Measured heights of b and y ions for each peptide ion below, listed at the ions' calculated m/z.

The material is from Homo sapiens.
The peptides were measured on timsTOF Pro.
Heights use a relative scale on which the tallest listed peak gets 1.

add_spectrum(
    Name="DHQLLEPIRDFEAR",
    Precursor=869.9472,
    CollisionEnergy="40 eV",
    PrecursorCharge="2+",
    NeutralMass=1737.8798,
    mz=[246.156, 253.093, 381.152, 494.236, 522.267, 607.320, 736.362, 1003.532, 1102.600],
    intensity=[0.10, 0.54, 0.65, 0.10, 0.21, 0.27, 0.48, 1.00, 0.59],
    ion=["y2", "b2", "b3", "b4", "y4", "b5", "b6", "y8", "b9"]
)

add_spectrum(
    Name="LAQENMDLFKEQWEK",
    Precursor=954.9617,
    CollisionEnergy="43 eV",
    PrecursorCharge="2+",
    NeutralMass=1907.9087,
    mz=[276.155, 313.187, 442.230, 462.235, 556.273, 590.293, 687.313, 719.336, 802.340, 847.431, 915.424, 994.499, 1062.492, 1107.583, 1222.610, 1319.630, 1353.651, 1447.689, 1633.768],
    intensity=[0.75, 0.45, 1.00, 0.56, 0.13, 0.87, 0.10, 0.31, 0.77, 0.81, 0.49, 0.27, 0.64, 0.11, 0.56, 0.12, 0.34, 0.29, 0.10],
    ion=["y2", "b3", "b4", "y3", "b5", "y4", "b6", "y5", "b7", "y6", "b8", "y7", "b9", "y8", "y9", "b11", "y10", "b12", "b13"]
)

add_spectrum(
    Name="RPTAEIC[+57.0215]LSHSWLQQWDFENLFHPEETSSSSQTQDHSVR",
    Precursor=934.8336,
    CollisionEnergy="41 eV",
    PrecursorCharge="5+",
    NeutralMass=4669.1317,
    mz=[421.709, 485.739, 529.255, 613.305, 626.809, 741.364, 840.420, 842.411, 887.896, 904.449, 956.425, 970.470, 1029.959, 1055.002, 1306.621, 1432.131],
    intensity=[0.32, 0.55, 1.00, 0.36, 0.67, 0.44, 0.50, 0.35, 0.45, 0.28, 0.67, 0.11, 0.49, 0.52, 0.63, 0.61],
    ion=["y7++", "y8++", "y9++", "y5", "b11++", "y6", "b14++", "y7", "y16++", "b15++", "y17++", "y8", "y18++", "b17++", "b21++", "y24++"]
)

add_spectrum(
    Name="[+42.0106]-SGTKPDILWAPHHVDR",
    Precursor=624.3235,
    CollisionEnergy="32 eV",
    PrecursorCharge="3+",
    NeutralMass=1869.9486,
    mz=[380.696, 389.214, 509.254, 513.267, 520.774, 526.273, 628.294, 663.332, 728.378, 760.385, 792.426, 831.422, 1130.585],
    intensity=[1.00, 0.29, 0.44, 0.62, 0.72, 0.57, 0.71, 0.57, 0.41, 0.70, 0.78, 0.96, 0.28],
    ion=["y6++", "y3", "y8++", "b5", "b9++", "y4", "b6", "y5", "y12++", "y6", "y13++", "y7", "y9"]
)

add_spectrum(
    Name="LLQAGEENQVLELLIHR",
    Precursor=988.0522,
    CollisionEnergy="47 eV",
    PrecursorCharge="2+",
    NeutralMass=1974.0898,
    mz=[312.178, 355.234, 425.262, 426.271, 483.293, 538.346, 612.335, 651.430, 741.378, 780.473, 855.421, 893.557, 983.479, 992.625, 1120.684, 1195.632, 1234.727],
    intensity=[0.24, 0.73, 0.41, 0.40, 0.12, 1.00, 0.25, 0.67, 0.12, 0.54, 0.29, 0.27, 0.13, 0.78, 0.51, 0.25, 0.40],
    ion=["y2", "b3", "y3", "b4", "b5", "y4", "b6", "y5", "b7", "y6", "b8", "y7", "b9", "y8", "y9", "b11", "y10"]
)

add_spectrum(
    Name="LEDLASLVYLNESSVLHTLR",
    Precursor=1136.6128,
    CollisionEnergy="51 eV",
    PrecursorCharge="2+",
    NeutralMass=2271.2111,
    mz=[358.161, 389.251, 471.245, 526.310, 542.282, 629.314, 639.394, 738.462, 742.398, 825.494, 841.467, 912.526, 1004.530, 1155.612, 1268.696, 1447.731, 1530.828],
    intensity=[0.49, 0.54, 0.31, 0.52, 0.31, 0.76, 0.32, 0.58, 0.61, 0.30, 0.15, 0.35, 1.00, 0.56, 0.31, 0.14, 0.14],
    ion=["b3", "y3", "b4", "y4", "b5", "b6", "y5", "y6", "b7", "y7", "b8", "y8", "b9", "y10", "y11", "b13", "y13"]
)

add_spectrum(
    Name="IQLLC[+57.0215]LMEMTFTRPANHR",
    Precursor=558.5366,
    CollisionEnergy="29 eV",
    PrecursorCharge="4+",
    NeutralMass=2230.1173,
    mz=[242.150, 297.659, 355.234, 426.233, 468.318, 497.258, 499.768, 550.291, 594.311, 615.812, 628.349, 680.333, 741.433, 745.853, 802.395, 851.459, 882.411, 938.953, 960.481, 1001.516, 1099.576],
    intensity=[0.68, 0.41, 0.87, 1.00, 0.61, 0.29, 0.41, 0.89, 0.63, 0.90, 0.61, 0.81, 0.44, 0.75, 0.63, 0.36, 0.27, 0.27, 0.16, 0.14, 0.27],
    ion=["b2", "y5++", "b3", "y7++", "b4", "y4", "y8++", "y9++", "y5", "y10++", "b5", "y11++", "b6", "y12++", "y13++", "y7", "y14++", "y15++", "b16++", "b8", "y9"]
)

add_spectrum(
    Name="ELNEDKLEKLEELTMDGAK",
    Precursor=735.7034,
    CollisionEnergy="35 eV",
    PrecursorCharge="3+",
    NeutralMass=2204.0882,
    mz=[243.134, 261.123, 275.171, 357.177, 365.174, 390.198, 486.219, 521.239, 550.285, 601.246, 606.827, 617.821, 622.286, 671.348, 682.342, 729.341, 735.371, 735.870, 738.884, 792.412, 802.932, 842.425, 842.936, 860.445, 864.413, 908.456, 924.967, 965.969, 971.468, 981.988, 993.456, 994.480, 1029.999, 1038.530, 1099.563, 1106.540, 1212.647, 1341.690, 1363.677],
    intensity=[0.88, 0.39, 0.49, 0.86, 0.64, 0.51, 0.44, 0.85, 0.26, 0.36, 0.48, 0.55, 0.47, 0.59, 0.37, 0.55, 0.56, 0.70, 0.56, 0.60, 1.00, 0.39, 0.32, 0.46, 0.76, 0.11, 0.27, 0.36, 0.52, 0.90, 0.44, 0.42, 0.45, 0.27, 0.82, 0.37, 0.10, 0.21, 0.25],
    ion=["b2", "y5++", "y3", "b3", "b6++", "y4", "b4", "y5", "b9++", "b5", "b10++", "y11++", "y6", "b11++", "y12++", "b6", "y7", "b12++", "y13++", "b13++", "y14++", "b7", "b14++", "y15++", "y8", "b15++", "y16++", "b16++", "b8", "y17++", "y9", "b17++", "b18++", "y18++", "b9", "y10", "b10", "b11", "y12"]
)

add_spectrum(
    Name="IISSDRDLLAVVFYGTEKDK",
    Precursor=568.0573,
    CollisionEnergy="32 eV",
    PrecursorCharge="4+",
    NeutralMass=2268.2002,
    mz=[227.175, 262.140, 314.207, 390.235, 420.709, 450.743, 494.243, 507.285, 519.277, 542.803, 543.777, 592.338, 620.325, 628.830, 672.367, 677.346, 787.394, 840.410, 900.479, 940.494, 978.507, 987.478, 1013.563, 1084.600, 1086.547, 1183.668, 1256.652],
    intensity=[0.43, 0.19, 0.12, 0.32, 0.16, 0.42, 0.26, 0.23, 0.27, 0.23, 0.15, 0.54, 0.37, 0.26, 0.12, 0.77, 1.00, 0.36, 0.19, 0.08, 0.26, 0.14, 0.05, 0.27, 0.21, 0.16, 0.22],
    ion=["b2", "y2", "b3", "y3", "y7++", "b8++", "y8++", "b9++", "y4", "b10++", "y9++", "b11++", "y5", "y11++", "b6", "y6", "b7", "y7", "b8", "b17++", "y17++", "y8", "b9", "b10", "y9", "b11", "y11"]
)

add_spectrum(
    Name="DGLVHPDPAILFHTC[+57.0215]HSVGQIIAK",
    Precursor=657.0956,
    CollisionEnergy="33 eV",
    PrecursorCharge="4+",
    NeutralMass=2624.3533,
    mz=[286.140, 310.164, 331.234, 367.677, 385.208, 444.318, 522.267, 556.798, 607.322, 619.320, 629.398, 675.851, 706.870, 728.466, 734.347, 749.385, 805.927, 815.499, 831.400, 897.988, 902.437, 905.938, 946.514, 949.454, 998.989, 1004.028, 1015.521, 1027.499, 1052.554, 1112.588, 1213.636, 1497.763],
    intensity=[0.66, 0.63, 0.37, 1.00, 0.56, 0.25, 0.65, 0.33, 0.50, 0.30, 0.08, 0.55, 0.40, 0.72, 0.50, 0.67, 0.10, 0.40, 0.48, 0.16, 0.26, 0.48, 0.08, 0.08, 0.34, 0.38, 0.35, 0.40, 0.20, 0.74, 0.39, 0.09],
    ion=["b3", "b6++", "y3", "b7++", "b4", "y4", "b5", "y10++", "y11++", "b6", "y6", "y12++", "b13++", "y7", "b7", "y13++", "y14++", "y8", "b8", "y16++", "b9", "b16++", "y17++", "b17++", "b18++", "y18++", "b10", "b19++", "y19++", "y10", "y11", "y13"]
)

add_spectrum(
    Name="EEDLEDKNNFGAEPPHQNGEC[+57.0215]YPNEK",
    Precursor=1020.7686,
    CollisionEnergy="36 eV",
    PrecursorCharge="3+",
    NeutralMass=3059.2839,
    mz=[487.209, 487.251, 616.246, 731.273, 785.341, 843.368, 913.892, 1032.948, 1044.447, 1061.459, 1110.452, 1223.030],
    intensity=[0.59, 0.41, 0.33, 0.44, 0.67, 0.76, 0.65, 0.41, 0.35, 0.15, 0.77, 1.00],
    ion=["b8++", "y4", "b5", "b6", "y13++", "b15++", "y16++", "b18++", "y18++", "b19++", "y9", "y21++"]
)

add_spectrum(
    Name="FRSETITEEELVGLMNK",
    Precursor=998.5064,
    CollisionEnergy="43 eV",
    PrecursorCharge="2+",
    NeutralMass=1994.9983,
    mz=[261.156, 391.209, 392.196, 520.251, 562.302, 661.370, 734.383, 774.454, 835.431, 903.497, 964.473, 1093.516, 1222.559, 1262.630, 1335.643, 1434.711, 1491.733],
    intensity=[0.81, 0.78, 0.30, 0.65, 1.00, 0.27, 0.48, 0.43, 0.14, 0.26, 0.56, 0.12, 0.16, 0.52, 0.52, 0.28, 0.14],
    ion=["y2", "b3", "y3", "b4", "y5", "y6", "b6", "y7", "b7", "y8", "b8", "b9", "b10", "y11", "b11", "b12", "b13"]
)